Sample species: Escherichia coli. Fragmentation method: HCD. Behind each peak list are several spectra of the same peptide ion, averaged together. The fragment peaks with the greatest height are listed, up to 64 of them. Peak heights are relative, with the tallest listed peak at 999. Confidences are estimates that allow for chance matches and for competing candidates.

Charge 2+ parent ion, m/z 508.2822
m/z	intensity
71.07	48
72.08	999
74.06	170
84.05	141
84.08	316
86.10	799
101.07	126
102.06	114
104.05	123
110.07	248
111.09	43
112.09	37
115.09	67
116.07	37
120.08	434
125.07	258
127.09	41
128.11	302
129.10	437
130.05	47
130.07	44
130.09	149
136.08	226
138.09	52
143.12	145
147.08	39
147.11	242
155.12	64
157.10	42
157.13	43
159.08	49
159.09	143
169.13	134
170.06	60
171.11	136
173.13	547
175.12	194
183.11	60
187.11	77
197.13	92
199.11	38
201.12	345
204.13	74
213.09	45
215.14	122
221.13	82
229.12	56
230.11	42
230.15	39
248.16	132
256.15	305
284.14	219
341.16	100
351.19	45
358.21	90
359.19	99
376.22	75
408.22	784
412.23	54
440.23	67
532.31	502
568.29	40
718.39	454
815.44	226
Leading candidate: VTPWGVQTK
ID confidence: almost certain
Molecular formula: C47H74N12O13
Explained intensity: 63%
Backbone bonds with an ion: 6 of 8
Identified fragments: 147.11 [y1], 248.16 [y2], 376.22 [y3], 532.31 [y5], 718.39 [y6], 815.44 [y7], 408.22 [y7 2+], 201.12 [b2], 129.10 [y1-H2O], 130.09 [y1-NH3], 230.15 [y2-H2O], 358.21 [y3-H2O], 359.19 [y3-NH3], 351.19 [y6-NH3 2+], 183.11 [b2-H2O], 173.13 [a2], 157.10 [int(GV)], 171.11 [int(TP-CO)], 199.11 [int(TP)], 230.11 [int(QT)], 256.15 [int(PW-CO)], 284.14 [int(PW)], 341.16 [int(PWG)], 440.23 [int(PWGV)], 568.29 [int(PWGVQ)], 72.08 [imm. V], 74.06 [imm. T], 84.05 [imm. Q-NH3], 84.08 [imm. K-NH3], 101.07 [imm. Q], 159.09 [imm. W]